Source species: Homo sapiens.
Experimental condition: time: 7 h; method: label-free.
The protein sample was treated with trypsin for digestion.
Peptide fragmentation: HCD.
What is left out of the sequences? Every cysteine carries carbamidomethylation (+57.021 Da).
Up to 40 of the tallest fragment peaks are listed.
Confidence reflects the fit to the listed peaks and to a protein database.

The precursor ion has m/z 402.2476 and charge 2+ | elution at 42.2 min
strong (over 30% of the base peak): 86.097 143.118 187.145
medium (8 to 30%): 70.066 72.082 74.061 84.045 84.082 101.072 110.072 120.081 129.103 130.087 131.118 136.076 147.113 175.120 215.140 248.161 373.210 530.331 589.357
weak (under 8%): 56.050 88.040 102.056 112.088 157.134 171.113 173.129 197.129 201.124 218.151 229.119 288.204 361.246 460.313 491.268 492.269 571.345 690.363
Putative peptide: TLEVLTK
Assignment confidence: firm, 99%
Intensity explained: 62% | Backbone bonds with an ion: 5 of 6 | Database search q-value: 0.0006 | Order taken from the database: T1-L2
What each peak is: 86.097 imm(L/I), 187.145 a2, 129.103 y1-H2O, 147.113 y1, 84.082 imm(K-NH3), 72.082 imm(V), 248.161 y2, 74.061 a1, 589.357 y5, 215.140 b2, 84.045 imm(E-H2O), 130.087 y1-NH3, 102.056 imm(E), 361.246 y3, 201.124 internal EV-CO, 197.129 b2-H2O, 229.119 internal EV, 460.313 y4, 571.345 y5-H2O